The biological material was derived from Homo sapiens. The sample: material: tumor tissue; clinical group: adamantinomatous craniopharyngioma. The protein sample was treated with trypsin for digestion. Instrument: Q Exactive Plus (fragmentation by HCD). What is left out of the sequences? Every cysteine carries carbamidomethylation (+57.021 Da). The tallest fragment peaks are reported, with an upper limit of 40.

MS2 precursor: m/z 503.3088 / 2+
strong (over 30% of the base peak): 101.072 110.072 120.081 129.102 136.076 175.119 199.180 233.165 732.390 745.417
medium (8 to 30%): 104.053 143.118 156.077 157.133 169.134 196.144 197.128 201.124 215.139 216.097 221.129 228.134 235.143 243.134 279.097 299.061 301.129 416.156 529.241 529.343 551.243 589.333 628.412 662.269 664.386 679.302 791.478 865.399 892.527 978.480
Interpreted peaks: 175.119: y(1) +R, 529.343: y(4) +QLL, 628.412: y(5) +V, 791.478: y(6) +Y, 892.527: y(7) +T, 215.139: b(2) +LT, 197.128: b(2)-H2O, 101.072: Q immonium, 136.076: Y immonium
Best hit: LTYVQLLR (near certain, 99%)
PTMs: none | Chemical formula: C47H80N12O12 | Calculated mass: 1004.6019 Da | Share of listed intensity explained: 24% | Bond coverage: 5 of 7 | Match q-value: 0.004 | Organism: Homo sapiens | Cleavage: one end was not made by the enzyme | Order not shown by the fragments: Q5-L7